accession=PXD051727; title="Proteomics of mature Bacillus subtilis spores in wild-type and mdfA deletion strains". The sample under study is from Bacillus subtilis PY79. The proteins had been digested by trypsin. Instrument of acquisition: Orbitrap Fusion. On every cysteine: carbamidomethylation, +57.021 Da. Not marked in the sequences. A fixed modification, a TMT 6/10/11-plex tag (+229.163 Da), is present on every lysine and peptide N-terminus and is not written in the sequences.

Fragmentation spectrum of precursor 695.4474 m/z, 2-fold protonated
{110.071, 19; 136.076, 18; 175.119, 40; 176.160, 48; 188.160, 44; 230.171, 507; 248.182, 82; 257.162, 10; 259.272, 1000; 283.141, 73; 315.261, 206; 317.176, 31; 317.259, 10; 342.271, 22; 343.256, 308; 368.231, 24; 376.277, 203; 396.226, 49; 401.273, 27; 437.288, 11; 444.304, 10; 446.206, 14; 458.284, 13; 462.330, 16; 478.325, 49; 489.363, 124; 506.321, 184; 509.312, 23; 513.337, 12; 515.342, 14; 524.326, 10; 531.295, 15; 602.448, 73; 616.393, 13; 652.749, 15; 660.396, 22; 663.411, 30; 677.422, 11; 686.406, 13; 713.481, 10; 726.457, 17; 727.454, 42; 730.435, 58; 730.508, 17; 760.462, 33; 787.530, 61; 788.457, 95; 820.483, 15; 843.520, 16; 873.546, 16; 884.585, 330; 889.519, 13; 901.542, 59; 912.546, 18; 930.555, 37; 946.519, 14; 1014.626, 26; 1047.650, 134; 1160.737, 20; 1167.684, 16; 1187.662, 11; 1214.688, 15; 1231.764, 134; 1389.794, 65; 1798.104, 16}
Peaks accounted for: [(230.17, "cleaved tag"), (884.59, "y6"), (343.26, "b1"), (315.26, "a1"), (376.28, "y1"), (506.32, "b2"), (1047.65, "y7"), (489.36, "y2"), (788.46, "b5"), (602.45, "y3"), (283.14, "int. PGQ"), (787.53, "y5"), (901.54, "b6"), (396.23, "int. PGQI"), (478.33, "a2"), (760.46, "a5"), (1014.63, "b7"), (509.31, "int. PGQII"), (660.40, "b4"), (136.08, "imm. Y"), (730.51, "y4"), (873.55, "a6"), (446.21, "int. YPGQ"), (713.48, "y4-NH3"), (524.33, "y7++")]
Assignment: IYPGQIIK (high, 99%)
Elemental formula: C61[13C]8H114N12[15N]2O15 | Calculated mass: 1388.8797 Da | Mass error: +0.4 ppm | Bond coverage: 7 of 7 | Organism: Bacillus subtilis | Observed mass: 1388.880 Da